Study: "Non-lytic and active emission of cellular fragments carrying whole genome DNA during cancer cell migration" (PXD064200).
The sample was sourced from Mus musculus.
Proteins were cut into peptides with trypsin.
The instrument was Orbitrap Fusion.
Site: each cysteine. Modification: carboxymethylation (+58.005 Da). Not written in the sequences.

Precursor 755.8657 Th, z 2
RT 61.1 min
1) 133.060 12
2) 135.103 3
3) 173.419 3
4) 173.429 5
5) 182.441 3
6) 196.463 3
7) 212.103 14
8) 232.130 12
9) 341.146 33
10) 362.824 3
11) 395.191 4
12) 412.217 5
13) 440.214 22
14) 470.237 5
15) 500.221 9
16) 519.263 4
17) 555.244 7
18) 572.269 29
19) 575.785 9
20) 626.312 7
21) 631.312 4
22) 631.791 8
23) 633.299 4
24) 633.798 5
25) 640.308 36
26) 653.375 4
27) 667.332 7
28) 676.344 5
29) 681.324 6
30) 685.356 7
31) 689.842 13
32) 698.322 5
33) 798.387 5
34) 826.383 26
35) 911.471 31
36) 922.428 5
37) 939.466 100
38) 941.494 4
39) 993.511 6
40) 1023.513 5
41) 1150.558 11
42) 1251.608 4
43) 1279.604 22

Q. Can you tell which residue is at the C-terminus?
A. Asparagine, written N.

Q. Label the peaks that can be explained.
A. [(133.060, "y1+ +N"), (232.130, "y2+ +V"), (572.269, "y5+ +PNE"), (685.356, "y6+ +L"), (500.221, "b5+"), (698.322, "b7+ +PT"), (826.383, "b8+ +Q"), (939.466, "b9+ +L"), (470.237, "b9++"), (1150.558, "b11+ +PN"), (575.785, "b11++"), (1279.604, "b12+ +E"), (640.308, "b12++"), (689.842, "b13++ +V"), (555.244, "y5-NH3+"), (993.511, "y9-H2O+"), (631.791, "b12-NH3++"), (681.324, "b13-NH3++"), (798.387, "a8+"), (911.471, "a9+"), (1251.608, "a12+"), (212.103, "int(PN)"), (341.146, "int(PNE)"), (440.214, "int(PNEV)")]

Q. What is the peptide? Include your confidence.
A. GNDGRPTQLPNEVN (prob. 0.99)